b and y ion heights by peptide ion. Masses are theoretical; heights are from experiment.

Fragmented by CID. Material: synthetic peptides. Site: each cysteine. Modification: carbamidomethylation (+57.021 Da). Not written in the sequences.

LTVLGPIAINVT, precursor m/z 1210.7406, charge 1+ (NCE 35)
581.37 [1] b(6)
694.45 [7] b(7)
727.43 [11] y(7)
765.49 [10] b(8)
784.46 [23] y(8)
878.57 [14] b(9)
897.54 [18] y(9)
992.61 [17] b(10)
996.61 [7] y(10)
1091.68 [100] b(11)

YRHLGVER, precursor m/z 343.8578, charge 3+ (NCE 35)
175.12 [7] y(1)
229.12 [13] b(3) 2+
285.66 [14] b(4) 2+
287.17 [24] y(5) 2+
304.16 [14] y(2)
314.17 [16] b(5) 2+
320.17 [7] b(2)
355.70 [4] y(6) 2+
363.71 [4] b(6) 2+
403.23 [24] y(3)
428.23 [7] b(7) 2+
433.75 [5] y(7) 2+
457.23 [74] b(3)
460.25 [100] y(4)
570.31 [2] b(4)
573.34 [9] y(5)
627.34 [2] b(5)

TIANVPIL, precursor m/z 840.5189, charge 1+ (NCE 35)
342.24 [24] y(3)
400.22 [6] b(4)
441.31 [4] y(4)
499.29 [100] b(5)
555.35 [3] y(5)
596.34 [3] b(6)
626.39 [7] y(6)
709.42 [21] b(7)

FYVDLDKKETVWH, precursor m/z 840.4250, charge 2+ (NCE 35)
311.14 [25] b(2)
342.16 [40] y(2)
410.21 [5] b(3)
441.22 [5] y(3)
464.26 [4] y(7) 2+
505.27 [1] b(8) 2+
521.77 [1] y(8) 2+
525.23 [16] b(4)
542.27 [15] y(4)
569.79 [3] b(9) 2+
578.31 [17] y(9) 2+
620.32 [2] b(10) 2+
635.82 [19] y(10) 2+
638.32 [13] b(5)
669.85 [9] b(11) 2+
671.31 [25] y(5)
685.36 [50] y(11) 2+
753.35 [38] b(6)
762.89 [37] b(12) 2+
766.89 [26] y(12) 2+
799.41 [41] y(6)
881.44 [9] b(7)
927.50 [71] y(7)
1009.54 [21] b(8)
1042.53 [43] y(8)
1138.58 [18] b(9)
1155.62 [29] y(9)
1239.63 [14] b(10)
1270.64 [20] y(10)
1338.69 [91] b(11)
1369.71 [16] y(11)
1524.77 [100] b(12)

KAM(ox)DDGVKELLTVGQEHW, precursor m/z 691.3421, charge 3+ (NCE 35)
205.10 [6] y(1)
300.13 [7] y(4) 2+
342.16 [9] y(2)
462.20 [3] b(4)
471.20 [6] y(3)
485.24 [4] y(8) 2+
495.73 [7] b(9) 2+
552.27 [10] b(10) 2+
577.23 [5] b(5)
599.26 [10] y(4)
606.31 [3] y(10) 2+
608.82 [9] b(11) 2+
634.25 [5] b(6)
656.28 [89] y(5)
659.34 [9] b(12) 2+
670.35 [26] y(11) 2+
708.87 [28] b(13) 2+
719.89 [2] y(12) 2+
733.32 [13] b(7)
737.38 [3] b(14) 2+
748.40 [5] y(13) 2+
755.35 [37] y(6)
801.41 [2] b(15) 2+
805.91 [3] y(14) 2+
856.39 [100] y(7)
861.41 [6] b(8)
863.43 [2] y(15) 2+
865.94 [3] b(16) 2+
934.46 [17] b(17) 2+
936.94 [3] y(16) 2+
969.48 [46] y(8)
972.46 [11] y(17) 2+
990.46 [3] b(9)
1082.56 [19] y(9)
1103.54 [2] b(10)
1211.61 [15] y(10)

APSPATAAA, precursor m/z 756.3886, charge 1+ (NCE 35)
256.13 [2] b(3)
333.18 [3] y(4)
353.18 [15] b(4)
424.22 [13] b(5)
501.27 [92] y(6)
525.27 [24] b(6)
588.30 [20] y(7)
596.30 [71] b(7)
667.34 [100] b(8)
685.35 [9] y(8)

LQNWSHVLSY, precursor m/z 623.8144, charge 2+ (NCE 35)
182.08 [6] y(1)
242.15 [14] b(2)
269.11 [47] y(2)
356.19 [4] b(3)
382.20 [5] y(3)
383.69 [1] b(6) 2+
433.22 [7] b(7) 2+
481.27 [12] y(4)
489.76 [13] b(8) 2+
503.24 [2] y(8) 2+
533.28 [45] b(9) 2+
542.27 [9] b(4)
567.27 [5] y(9) 2+
705.36 [14] y(6)
766.36 [6] b(6)
865.43 [21] b(7)
891.44 [8] y(7)
978.52 [100] b(8)
1005.48 [41] y(8)
1065.55 [12] b(9)

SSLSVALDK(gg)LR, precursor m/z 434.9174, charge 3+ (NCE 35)
175.07 [22] b(2)
265.67 [5] y(3) 2+
288.16 [16] b(3)
323.19 [12] y(4) 2+
375.19 [3] b(4)
379.73 [20] y(5) 2+
415.25 [18] y(6) 2+
464.78 [14] y(7) 2+
474.26 [1] b(5)
508.30 [57] y(8) 2+
530.34 [10] y(3)
545.29 [5] b(6)
564.82 [100] b(10) 2+
608.36 [9] y(10) 2+
645.37 [20] y(4)
758.45 [6] y(5)
829.49 [6] y(6)

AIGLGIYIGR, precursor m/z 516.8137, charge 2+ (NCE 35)
175.12 [4] y(1)
185.13 [15] b(2)
232.14 [9] y(2)
242.15 [2] b(3)
339.70 [2] y(6) 2+
345.22 [14] y(3)
355.23 [29] b(4)
412.26 [3] b(5)
424.75 [100] y(8) 2+
481.30 [2] y(9) 2+
508.29 [33] y(4)
525.34 [4] b(6)
678.39 [20] y(6)
688.40 [9] b(7)
801.49 [8] b(8)
848.50 [29] y(8)
858.51 [2] b(9)

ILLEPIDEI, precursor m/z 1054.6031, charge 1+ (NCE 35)
469.30 [3] b(4)
566.35 [6] b(5)
586.31 [100] y(5)
679.44 [12] b(6)
715.35 [11] y(6)
794.47 [18] b(7)
828.43 [6] y(7)
923.51 [57] b(8)
941.52 [11] y(8)

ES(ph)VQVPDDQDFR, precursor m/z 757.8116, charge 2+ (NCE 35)
297.05 [2] b(2)
322.19 [2] y(2)
396.12 [1] b(3)
437.21 [1] y(3)
524.18 [3] b(4)
560.26 [1] y(9) 2+
565.27 [2] y(4)
623.24 [11] b(5)
680.30 [2] y(5)
892.38 [100] y(7)
991.45 [7] y(8)
1119.51 [1] y(9)

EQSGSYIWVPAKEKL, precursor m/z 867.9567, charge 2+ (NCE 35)
260.20 [1] y(2)
389.24 [2] y(3)
517.33 [5] y(4)
588.37 [3] y(5)
623.86 [1] y(10) 2+
652.26 [2] b(6)
667.38 [3] y(11) 2+
673.84 [1] b(12) 2+
685.42 [100] y(6)
695.89 [2] y(12) 2+
738.36 [4] b(13) 2+
739.41 [13] y(13) 2+
765.34 [7] b(7)
784.49 [25] y(7)
802.41 [13] b(14) 2+
803.44 [8] y(14) 2+
951.42 [6] b(8)
970.57 [28] y(8)
1050.49 [19] b(9)
1083.66 [11] y(9)
1147.54 [1] b(10)
1218.58 [2] b(11)
1246.72 [5] y(10)
1333.75 [1] y(11)
1346.67 [2] b(12)
1390.77 [2] y(12)
1475.72 [2] b(13)
1477.80 [5] y(13)

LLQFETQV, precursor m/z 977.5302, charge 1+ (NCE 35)
355.23 [4] b(3)
476.24 [2] y(4)
502.30 [5] b(4)
623.30 [9] y(5)
631.34 [26] b(5)
732.39 [31] b(6)
751.36 [13] y(6)
860.45 [100] b(7)